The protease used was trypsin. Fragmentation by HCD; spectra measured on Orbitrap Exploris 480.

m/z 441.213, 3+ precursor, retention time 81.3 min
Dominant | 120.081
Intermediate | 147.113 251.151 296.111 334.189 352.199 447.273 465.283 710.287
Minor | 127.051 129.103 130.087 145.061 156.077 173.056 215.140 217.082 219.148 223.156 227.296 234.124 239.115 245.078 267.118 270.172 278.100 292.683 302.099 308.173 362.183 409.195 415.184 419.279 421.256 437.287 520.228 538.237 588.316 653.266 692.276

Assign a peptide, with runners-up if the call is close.
#1 LHTLFGDELC[Methylthio]K, 99%

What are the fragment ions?
120.081	immonium F
129.103	y1-H2O
130.087	y1-NH3
145.061	int GD-CO
147.113	y1
173.056	int GD
215.140	int TL
217.082	int DE-CO
223.156	a2
239.115	int HT
245.078	int DE
251.151	b2
278.100	y2-H2O
296.111	y2
302.099	int GDE
334.189	b3-H2O
352.199	b3
409.195	y3
415.184	int GDEL
437.287	a4
447.273	b4-H2O
465.283	b4
520.228	y4-H2O
538.237	y4
653.266	y5
692.276	y6-H2O
710.287	y6

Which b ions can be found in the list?
b2, b3 and b4.

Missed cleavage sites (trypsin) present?
Missed cleavages: none.

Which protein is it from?
Albumin (ALB, P02769, Bos taurus), residues 90 to 100.